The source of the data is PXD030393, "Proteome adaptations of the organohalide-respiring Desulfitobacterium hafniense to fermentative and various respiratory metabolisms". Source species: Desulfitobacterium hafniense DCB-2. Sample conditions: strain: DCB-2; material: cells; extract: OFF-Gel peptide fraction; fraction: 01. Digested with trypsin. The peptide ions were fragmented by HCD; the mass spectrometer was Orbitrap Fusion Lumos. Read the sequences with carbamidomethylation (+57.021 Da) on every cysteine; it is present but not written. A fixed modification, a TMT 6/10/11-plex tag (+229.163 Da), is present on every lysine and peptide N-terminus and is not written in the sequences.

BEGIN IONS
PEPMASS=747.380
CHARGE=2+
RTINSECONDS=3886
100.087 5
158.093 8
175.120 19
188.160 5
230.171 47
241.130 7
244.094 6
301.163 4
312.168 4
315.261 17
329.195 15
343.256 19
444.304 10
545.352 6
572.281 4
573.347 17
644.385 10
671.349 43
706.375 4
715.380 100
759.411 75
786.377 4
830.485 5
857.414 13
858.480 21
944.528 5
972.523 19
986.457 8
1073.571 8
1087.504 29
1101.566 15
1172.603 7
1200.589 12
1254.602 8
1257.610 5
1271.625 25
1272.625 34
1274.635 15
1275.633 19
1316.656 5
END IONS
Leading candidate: LTEADVNEAM[+15.9949]R
Confidence in the match: 0.99
Modified residues: oxidation on M10
Molecular formula: C58[13C]4H105N16[15N]O23S
Calculated mass: 1492.7394 Da
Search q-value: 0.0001
Source protein: Signal recognition particle protein (ffh, B8FRL7)
Position in protein: 22-32
Neutral mass: 1492.745 Da
Matched peaks: y1-NH3 158.093, y1 175.120, cleaved tag 230.171, a1 315.261, y3-CH4SO 329.195, b1 343.256, b2 444.304, a3 545.352, y5-CH4SO 572.281, b3 573.347, b4 644.385, y6-CH4SO 671.349, parent-CH4SO++ 715.380, b5 759.411, y7-CH4SO 786.377, a6 830.485, y8-CH4SO 857.414, b6 858.480, a7 944.528, b7 972.523, y9-CH4SO 986.457, a8 1073.571, y10-CH4SO 1087.504, b8 1101.566, b9 1172.603